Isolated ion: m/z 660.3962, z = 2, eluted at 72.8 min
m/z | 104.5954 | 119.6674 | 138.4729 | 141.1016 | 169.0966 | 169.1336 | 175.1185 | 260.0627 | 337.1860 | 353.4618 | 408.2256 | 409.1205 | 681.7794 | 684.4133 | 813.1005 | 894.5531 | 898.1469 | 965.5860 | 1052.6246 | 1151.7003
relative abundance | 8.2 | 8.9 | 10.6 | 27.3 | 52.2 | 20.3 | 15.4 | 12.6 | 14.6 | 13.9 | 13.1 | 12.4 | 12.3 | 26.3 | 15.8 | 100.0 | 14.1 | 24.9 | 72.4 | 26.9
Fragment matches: 141.1016 [a2] | 169.0966 [b2] | 175.1185 [y1] | 337.1860 [b4-H2O] | 408.2256 [b5-H2O] | 684.4133 [y5] | 894.5531 [y7] | 965.5860 [y8] | 1052.6246 [y9] | 1151.7003 [y10]
Likeliest peptide: APVSAPLPLLWR
Probability: 0.99
Mods: none; Formula: C64H102N16O14; Theoretical neutral mass: 1318.7761 Da; Mass error: +1.3 ppm; Matched intensity: 74%; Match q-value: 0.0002; Precursor neutral mass: 1318.778 Da

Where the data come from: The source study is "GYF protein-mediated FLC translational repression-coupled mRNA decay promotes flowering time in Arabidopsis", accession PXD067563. Taxonomy: Arabidopsis thaliana. Conditions of this sample: material: seedlings; time: 1 week old; genotype: gyf-1 complemented with pGYF1-GYF1-GFP; treatment: GFP-Trap pull-down; extract: GFP-Trap immunoprecipitate, on-bead digest. Cleaved with trypsin. Fragmentation by HCD; spectra measured on Orbitrap Eclipse.